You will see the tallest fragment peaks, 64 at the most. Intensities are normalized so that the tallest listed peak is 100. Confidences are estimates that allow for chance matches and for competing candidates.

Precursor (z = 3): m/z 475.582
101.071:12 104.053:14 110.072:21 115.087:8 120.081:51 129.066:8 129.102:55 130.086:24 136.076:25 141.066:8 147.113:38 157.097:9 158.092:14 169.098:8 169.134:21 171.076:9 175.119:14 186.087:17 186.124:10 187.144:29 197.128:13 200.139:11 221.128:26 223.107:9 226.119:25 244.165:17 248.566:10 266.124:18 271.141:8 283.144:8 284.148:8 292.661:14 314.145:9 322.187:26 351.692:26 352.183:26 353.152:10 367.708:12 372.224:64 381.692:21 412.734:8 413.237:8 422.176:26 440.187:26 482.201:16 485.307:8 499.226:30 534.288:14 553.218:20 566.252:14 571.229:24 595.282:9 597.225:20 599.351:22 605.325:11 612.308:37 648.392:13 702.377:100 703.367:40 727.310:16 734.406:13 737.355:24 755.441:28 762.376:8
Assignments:
147.113  y1+ +K
372.224  y3+ +PQ
485.307  y4+ +L
599.351  y5+ +N
755.441  y7+ +GV
129.066  b1+ +[Carbamidomethyl]-A
266.124  b2+ +H
353.152  b3+ +S
440.187  b4+ +S
571.229  b5+ +M
129.102  y1-H2O+
130.086  y1-NH3+
422.176  b4-H2O+
553.218  b5-H2O+
101.071  a1+
271.141  internal GVN
104.053  immonium M
110.072  immonium H
Ranked matches:
1) [Carbamidomethyl]-AHSSMVGVNLPQK: likely, 80%
2) AH[Carbamidomethyl]SSMVGVNLPQK: unlikely, 5%
The doubt is over which residue is modified.
Protein match: Phosphoglycerate kinase 1 (Pgk1, P09411)
Position in protein: 172-184
Organism: Mus musculus
Precursor neutral mass: 1423.724 Da

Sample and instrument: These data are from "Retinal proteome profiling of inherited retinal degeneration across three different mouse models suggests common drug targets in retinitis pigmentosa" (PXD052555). In terms of species, the sample is from Mus musculus. Frozen retinas ground in liquid nitrogen, lysed in SDC buffer, reduced with TCEP, alkylated with chloroacetamide, digested with Lys-C and trypsin, desalted on C18; label-free DDA LC-MS/MS on Q Exactive, MaxQuant/MaxLFQ quantification. Recorded for this sample: material: retina; genotype: wild type; health: healthy; time: postnatal day 38; setting: dark rearing to postnatal day 28, then cyclic light rearing for 9 days; sex: female. Digested with trypsin. Acquisition details: instrument Q Exactive, fragmentation HCD.